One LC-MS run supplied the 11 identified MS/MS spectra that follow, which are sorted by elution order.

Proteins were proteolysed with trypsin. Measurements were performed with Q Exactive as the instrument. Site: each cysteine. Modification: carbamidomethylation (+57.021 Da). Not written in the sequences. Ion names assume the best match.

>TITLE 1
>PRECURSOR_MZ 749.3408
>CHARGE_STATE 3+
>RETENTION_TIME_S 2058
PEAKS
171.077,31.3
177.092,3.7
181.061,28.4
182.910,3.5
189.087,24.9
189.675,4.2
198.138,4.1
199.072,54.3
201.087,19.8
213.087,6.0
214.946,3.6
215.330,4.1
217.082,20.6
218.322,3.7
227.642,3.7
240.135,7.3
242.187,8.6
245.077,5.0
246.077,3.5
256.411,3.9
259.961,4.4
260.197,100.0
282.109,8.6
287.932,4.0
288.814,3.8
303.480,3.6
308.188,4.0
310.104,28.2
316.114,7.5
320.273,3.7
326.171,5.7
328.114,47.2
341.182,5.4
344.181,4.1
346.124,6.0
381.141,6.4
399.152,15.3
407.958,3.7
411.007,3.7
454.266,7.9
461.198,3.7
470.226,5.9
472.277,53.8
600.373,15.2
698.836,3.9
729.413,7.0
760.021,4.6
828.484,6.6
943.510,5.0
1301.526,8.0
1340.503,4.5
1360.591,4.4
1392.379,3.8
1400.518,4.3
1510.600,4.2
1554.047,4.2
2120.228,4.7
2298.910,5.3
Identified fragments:
ion	m/z
y2	260.197
y4	472.277
y5	600.373
y6	729.413
y7	828.484
y8	943.510
b2	217.082
b3	346.124
y2-H2O	242.187
y4-H2O	454.266
b2-H2O	199.072
b3-H2O	328.114
b4-H2O	399.152
b12-H2O	1400.518
a2	189.087
int. EA	201.087
int. PD	213.087
int. DE	245.077
int. EAD	316.114
int. PDL	326.171
int. KPD	341.182
int. EKPD	470.226
Putative peptide: ESEADEENRNEDVEKPDLK - 0.90
Modified residues: none
Chemical formula: C90H144N26O41

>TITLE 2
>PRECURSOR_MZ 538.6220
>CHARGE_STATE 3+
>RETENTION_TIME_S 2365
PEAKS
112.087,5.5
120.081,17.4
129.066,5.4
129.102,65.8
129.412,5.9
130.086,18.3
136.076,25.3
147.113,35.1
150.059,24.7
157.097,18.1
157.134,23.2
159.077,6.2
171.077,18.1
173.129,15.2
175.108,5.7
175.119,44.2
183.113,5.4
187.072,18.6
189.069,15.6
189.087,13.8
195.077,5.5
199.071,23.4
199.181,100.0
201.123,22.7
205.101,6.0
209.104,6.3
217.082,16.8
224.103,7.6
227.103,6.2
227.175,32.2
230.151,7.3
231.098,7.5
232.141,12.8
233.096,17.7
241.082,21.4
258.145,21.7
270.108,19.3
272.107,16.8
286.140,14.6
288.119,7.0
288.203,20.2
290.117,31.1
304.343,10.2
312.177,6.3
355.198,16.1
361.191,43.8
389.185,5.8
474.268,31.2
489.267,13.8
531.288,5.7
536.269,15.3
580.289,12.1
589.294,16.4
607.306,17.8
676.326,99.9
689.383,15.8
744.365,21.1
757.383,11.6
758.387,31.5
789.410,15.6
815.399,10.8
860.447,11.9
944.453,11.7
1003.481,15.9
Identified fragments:
ion	m/z
y1	175.119
y2	312.177
y4	536.269
y5	607.306
y6	744.365
y7	815.399
y9	1003.481
y11++	580.289
b2	227.175
y5-H2O	589.294
a2	199.181
int. LDG	286.140
Imm-R-NH3	112.087
Putative peptide: LLLDGVSTAHASHHR - 0.99
Modified residues: none
Chemical formula: C69H112N24O21

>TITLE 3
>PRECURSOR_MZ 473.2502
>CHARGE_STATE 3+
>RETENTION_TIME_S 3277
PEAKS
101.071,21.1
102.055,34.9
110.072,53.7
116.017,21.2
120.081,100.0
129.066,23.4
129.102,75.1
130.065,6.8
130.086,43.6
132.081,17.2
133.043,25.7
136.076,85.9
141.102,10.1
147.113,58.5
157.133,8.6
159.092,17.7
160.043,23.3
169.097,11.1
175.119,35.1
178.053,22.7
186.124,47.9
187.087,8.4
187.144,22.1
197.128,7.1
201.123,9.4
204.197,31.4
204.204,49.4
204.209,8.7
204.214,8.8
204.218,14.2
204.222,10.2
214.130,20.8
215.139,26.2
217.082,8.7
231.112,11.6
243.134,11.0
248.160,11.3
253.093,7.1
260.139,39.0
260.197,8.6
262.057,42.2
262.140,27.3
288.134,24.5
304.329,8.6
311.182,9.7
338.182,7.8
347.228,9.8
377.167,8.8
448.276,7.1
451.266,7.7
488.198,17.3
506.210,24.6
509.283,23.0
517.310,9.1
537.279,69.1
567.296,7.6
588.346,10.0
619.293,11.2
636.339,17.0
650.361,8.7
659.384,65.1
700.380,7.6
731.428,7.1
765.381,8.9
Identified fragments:
ion	m/z
y1	147.113
y2	262.140
y3	377.167
y4	506.210
y5	619.293
b6	700.380
y1-H2O	129.102
y1-NH3	130.086
y4-H2O	488.198
Imm-Q	101.071
Imm-E	102.055
Imm-C(cam)	133.043
Putative peptide: KLQIGCVIEDDK - 0.90
Modified residues: only the fixed ones
Chemical formula: C60H104N16O21S

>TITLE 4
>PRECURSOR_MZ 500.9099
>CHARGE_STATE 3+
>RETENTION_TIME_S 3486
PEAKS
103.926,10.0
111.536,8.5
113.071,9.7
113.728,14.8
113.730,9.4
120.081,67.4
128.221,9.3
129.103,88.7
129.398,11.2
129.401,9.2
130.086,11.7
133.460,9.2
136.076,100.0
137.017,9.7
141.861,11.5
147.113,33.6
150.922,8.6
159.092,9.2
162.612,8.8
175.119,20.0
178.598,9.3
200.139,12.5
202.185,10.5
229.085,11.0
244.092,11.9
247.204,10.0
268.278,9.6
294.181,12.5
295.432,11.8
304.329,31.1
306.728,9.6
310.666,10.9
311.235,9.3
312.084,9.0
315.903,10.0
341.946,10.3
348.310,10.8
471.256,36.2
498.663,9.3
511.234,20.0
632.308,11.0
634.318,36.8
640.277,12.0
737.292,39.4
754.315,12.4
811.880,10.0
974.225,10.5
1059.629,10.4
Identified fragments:
ion	m/z
y1	147.113
y2	294.181
y4	511.234
y5	640.277
y6	754.315
b4	471.256
b5	634.318
y1-H2O	129.103
y1-NH3	130.086
y6-NH3	737.292
int. NE	244.092
Imm-F	120.081
Imm-Y	136.076
Putative peptide: KLNDYLNEGCFK - 0.99
Modified residues: only the fixed ones
Chemical formula: C66H101N17O21S

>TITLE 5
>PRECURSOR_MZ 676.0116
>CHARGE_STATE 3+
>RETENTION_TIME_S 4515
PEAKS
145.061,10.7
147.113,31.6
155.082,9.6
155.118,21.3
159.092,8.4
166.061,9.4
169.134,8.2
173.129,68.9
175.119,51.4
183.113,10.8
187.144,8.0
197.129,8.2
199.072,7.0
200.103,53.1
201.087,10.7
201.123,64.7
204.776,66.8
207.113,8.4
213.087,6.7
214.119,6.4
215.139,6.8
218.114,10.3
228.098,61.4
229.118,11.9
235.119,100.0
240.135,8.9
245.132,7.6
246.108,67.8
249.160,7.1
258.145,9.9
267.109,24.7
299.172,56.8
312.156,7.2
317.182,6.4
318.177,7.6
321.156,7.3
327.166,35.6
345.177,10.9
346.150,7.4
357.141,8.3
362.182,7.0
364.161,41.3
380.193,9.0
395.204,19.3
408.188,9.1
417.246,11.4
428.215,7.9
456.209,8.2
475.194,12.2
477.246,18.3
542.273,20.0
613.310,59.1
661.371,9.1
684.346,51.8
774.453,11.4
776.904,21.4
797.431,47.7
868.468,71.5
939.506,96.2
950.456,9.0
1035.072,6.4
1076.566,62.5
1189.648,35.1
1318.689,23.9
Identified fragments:
ion	m/z
y1	175.119
y3	395.204
y4	542.273
y5	613.310
y6	684.346
y7	797.431
y8	868.468
y9	939.506
y10	1076.566
y11	1189.648
y12	1318.689
y14++	776.904
b2	145.061
b3	246.108
b4	345.177
b9	950.456
y2-NH3	321.156
b3-H2O	228.098
b4-H2O	327.166
b5-H2O	456.209
a3	218.114
a4	317.182
int. TV-CO	173.129
int. TV-H2O	183.113
int. TV	201.123
int. VE	229.118
int. PH	235.119
int. GTV-H2O	240.135
int. GTV	258.145
int. HE	267.109
int. EPH-H2O	346.150
int. HEL-H2O	362.182
int. EPH	364.161
int. HEL	380.193
int. PHEL	477.246
Putative peptide: SGTVEPHELHAALAAFGYR - 0.99
Modified residues: none
Chemical formula: C91H136N26O27

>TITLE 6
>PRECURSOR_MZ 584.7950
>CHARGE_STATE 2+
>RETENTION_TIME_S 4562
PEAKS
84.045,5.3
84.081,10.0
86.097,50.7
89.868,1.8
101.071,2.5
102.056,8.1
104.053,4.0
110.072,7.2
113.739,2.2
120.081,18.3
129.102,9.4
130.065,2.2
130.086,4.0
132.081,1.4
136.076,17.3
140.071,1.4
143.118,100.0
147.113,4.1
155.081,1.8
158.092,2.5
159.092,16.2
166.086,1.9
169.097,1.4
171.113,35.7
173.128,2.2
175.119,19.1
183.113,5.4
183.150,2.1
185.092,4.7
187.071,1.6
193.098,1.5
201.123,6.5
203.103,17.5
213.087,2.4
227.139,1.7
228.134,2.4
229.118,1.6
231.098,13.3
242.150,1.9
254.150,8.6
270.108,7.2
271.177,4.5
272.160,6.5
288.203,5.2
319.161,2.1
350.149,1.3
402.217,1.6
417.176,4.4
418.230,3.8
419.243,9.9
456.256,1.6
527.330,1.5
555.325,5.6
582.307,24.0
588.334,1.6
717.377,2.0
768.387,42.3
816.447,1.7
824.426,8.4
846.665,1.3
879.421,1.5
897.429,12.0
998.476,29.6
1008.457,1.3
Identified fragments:
ion	m/z
y1	175.119
y2	288.203
y3	419.243
y4	582.307
y5	768.387
y6	897.429
y7	998.476
b2	171.113
b3	272.160
y1-NH3	158.092
y2-NH3	271.177
y3-NH3	402.217
y6-H2O	879.421
b3-H2O	254.150
a2	143.118
int. VT-CO	173.128
int. VT-H2O	183.113
int. VT	201.123
int. TE-CO	203.103
int. TE-H2O	213.087
int. TE	231.098
int. WY	350.149
int. TEW	417.176
Imm-E-H2O	84.045
Imm-L/I	86.097
Imm-E	102.056
Imm-M	104.053
Imm-Y	136.076
Imm-W	159.092
Putative peptide: AVTEWYMLR - 0.99
Modified residues: none
Chemical formula: C54H81N13O14S

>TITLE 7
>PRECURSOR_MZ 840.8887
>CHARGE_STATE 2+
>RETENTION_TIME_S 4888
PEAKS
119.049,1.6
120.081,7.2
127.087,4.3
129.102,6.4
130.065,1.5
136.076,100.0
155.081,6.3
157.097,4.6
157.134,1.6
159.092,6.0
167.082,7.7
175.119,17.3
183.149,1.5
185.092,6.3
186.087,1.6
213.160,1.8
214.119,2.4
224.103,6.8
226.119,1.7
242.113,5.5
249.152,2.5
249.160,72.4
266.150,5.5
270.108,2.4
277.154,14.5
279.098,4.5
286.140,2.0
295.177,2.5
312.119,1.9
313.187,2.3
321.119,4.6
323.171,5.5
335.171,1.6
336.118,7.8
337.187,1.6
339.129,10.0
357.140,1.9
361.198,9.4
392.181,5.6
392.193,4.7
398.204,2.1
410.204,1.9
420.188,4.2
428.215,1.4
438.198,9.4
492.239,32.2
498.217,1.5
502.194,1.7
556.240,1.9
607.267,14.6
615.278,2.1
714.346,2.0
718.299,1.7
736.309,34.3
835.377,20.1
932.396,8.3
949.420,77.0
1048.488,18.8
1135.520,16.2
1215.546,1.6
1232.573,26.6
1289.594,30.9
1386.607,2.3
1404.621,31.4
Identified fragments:
ion	m/z
y1	175.119
y2	361.198
y3	492.239
y4	607.267
y5	736.309
y6	835.377
y7	949.420
y8	1048.488
y10	1232.573
y11	1289.594
y12	1404.621
b2	277.154
b3	392.181
y5-H2O	718.299
y7-NH3	932.396
y10-NH3	1215.546
y12-H2O	1386.607
b6-H2O	615.278
b7-H2O	714.346
a2	249.160
int. P[+15.9949]A-CO	157.097
int. P[+15.9949]A	185.092
int. VN	214.119
int. GP[+15.9949]A	242.113
int. YD	279.098
int. VNV	313.187
int. YDG	336.118
int. DGP[+15.9949]A	357.140
int. P[+15.9949]AVN	398.204
Imm-Y	136.076
Imm-W	159.092
Putative peptide: LYDGP[+15.9949]AVNVEDMWR - 0.99
Modified residues: oxidation on P5
Chemical formula: C74H109N19O24S

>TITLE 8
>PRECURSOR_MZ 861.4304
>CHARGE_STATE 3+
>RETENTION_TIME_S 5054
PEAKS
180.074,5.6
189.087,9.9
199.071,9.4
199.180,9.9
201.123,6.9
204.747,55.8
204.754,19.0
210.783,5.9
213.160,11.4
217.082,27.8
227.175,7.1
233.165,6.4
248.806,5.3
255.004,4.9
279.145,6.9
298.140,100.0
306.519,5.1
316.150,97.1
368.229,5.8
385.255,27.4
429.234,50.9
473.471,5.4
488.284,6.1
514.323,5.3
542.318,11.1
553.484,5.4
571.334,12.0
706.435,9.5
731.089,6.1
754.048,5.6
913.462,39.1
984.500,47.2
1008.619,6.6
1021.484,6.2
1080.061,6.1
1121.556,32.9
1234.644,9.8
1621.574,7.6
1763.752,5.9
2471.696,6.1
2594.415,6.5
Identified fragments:
ion	m/z
y3	385.255
y4	571.334
y8	913.462
y9	984.500
y10	1121.556
y11	1234.644
b2	217.082
b3	316.150
b4	429.234
b5	542.318
y3-NH3	368.229
b2-H2O	199.071
b3-H2O	298.140
a2	189.087
a5	514.323
int. LI-CO	199.180
int. TV	201.123
int. VL	213.160
int. LI	227.175
Putative peptide: DTVLIFSTDNGGQIHAGGNNWPLR - 0.90
Modified residues: none
Chemical formula: C113H172N34O36

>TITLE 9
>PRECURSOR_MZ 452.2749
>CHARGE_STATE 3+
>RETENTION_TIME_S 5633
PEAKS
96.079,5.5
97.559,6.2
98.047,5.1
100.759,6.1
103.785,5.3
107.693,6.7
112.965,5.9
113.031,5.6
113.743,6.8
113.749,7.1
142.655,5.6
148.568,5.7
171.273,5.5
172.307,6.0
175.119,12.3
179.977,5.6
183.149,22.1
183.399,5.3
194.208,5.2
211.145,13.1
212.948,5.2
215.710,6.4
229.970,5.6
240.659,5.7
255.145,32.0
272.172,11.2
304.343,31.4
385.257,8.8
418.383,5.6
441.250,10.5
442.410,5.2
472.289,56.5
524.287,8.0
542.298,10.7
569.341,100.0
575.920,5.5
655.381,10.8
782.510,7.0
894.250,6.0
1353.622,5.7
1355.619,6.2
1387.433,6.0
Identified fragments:
ion	m/z
y1	175.119
y2	272.172
y3	385.257
y4	472.289
y5	569.341
y2-NH3	255.145
b4-H2O	441.250
b5-H2O	542.298
b6-H2O	655.381
int. PI-CO	183.149
int. PI	211.145
Putative peptide: TPIFTLIPSIPR - 0.90
Modified residues: none
Chemical formula: C65H107N15O16

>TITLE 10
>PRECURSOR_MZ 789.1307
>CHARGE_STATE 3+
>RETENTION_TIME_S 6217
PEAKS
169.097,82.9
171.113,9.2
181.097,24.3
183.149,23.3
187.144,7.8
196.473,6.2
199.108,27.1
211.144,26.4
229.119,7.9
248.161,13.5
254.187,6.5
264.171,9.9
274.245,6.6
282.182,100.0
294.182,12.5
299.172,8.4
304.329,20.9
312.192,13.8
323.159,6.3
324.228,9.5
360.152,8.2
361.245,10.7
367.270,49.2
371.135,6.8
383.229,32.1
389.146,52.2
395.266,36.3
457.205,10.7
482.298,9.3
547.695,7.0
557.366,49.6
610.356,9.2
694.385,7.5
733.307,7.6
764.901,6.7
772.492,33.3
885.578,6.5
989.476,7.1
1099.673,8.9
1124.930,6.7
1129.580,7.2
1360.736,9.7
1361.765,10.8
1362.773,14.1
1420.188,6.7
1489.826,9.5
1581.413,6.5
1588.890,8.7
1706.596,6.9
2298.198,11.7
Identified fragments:
ion	m/z
y2	248.161
y3	361.245
y5	557.366
y7	772.492
y8	885.578
y10	1099.673
y12	1361.765
y13	1489.826
y14	1588.890
b2	169.097
b3	282.182
b4	395.266
b3-H2O	264.171
a3	254.187
a4	367.270
int. AV	171.113
int. PT-H2O	181.097
int. PL-CO	183.149
int. PT	199.108
int. PL	211.144
int. LPT-H2O	294.182
int. AVQ	299.172
int. LPT	312.192
int. PLL	324.228
int. PTIA	383.229
int. PTIAV	482.298
int. PTIAVQ	610.356
y12 isotope	1362.773
Putative peptide: APLLPTIAVQFDDVISKPVLTK - 0.99
Modified residues: none
Chemical formula: C111H185N25O31

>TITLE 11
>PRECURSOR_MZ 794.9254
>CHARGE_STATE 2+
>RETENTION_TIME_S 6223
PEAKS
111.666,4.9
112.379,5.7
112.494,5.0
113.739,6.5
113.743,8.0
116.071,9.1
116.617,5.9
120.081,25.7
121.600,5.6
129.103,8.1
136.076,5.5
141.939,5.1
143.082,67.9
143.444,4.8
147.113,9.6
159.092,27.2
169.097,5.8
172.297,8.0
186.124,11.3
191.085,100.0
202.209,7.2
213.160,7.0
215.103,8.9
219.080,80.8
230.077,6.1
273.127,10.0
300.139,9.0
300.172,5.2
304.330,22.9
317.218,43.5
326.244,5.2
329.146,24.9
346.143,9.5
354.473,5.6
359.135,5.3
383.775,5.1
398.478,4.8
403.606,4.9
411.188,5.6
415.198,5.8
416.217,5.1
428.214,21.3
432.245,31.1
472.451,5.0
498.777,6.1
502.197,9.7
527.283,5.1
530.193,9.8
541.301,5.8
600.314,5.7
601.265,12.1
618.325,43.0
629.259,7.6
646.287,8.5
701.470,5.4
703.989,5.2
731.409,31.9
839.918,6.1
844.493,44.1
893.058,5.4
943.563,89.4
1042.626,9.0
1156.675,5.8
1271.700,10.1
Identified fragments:
ion	m/z
y1	147.113
y3	317.218
y4	432.245
y5	618.325
y6	731.409
y7	844.493
y8	943.563
y9	1042.626
y10	1156.675
y11	1271.700
b2	219.080
b6	646.287
y1-H2O	129.103
y5-H2O	600.314
b3-H2O	300.139
b5-NH3	530.193
b6-NH3	629.259
a2	191.085
int. VI	213.160
int. VD	215.103
int. DN	230.077
int. IW	300.172
int. VII	326.244
int. VDN	329.146
int. MVD	346.143
int. WDG	359.135
int. IWD	415.198
int. VDNV	428.214
Imm-W	159.092
Putative peptide: SMVDNVVIIWDGLK - 0.99
Modified residues: none
Chemical formula: C72H117N17O21S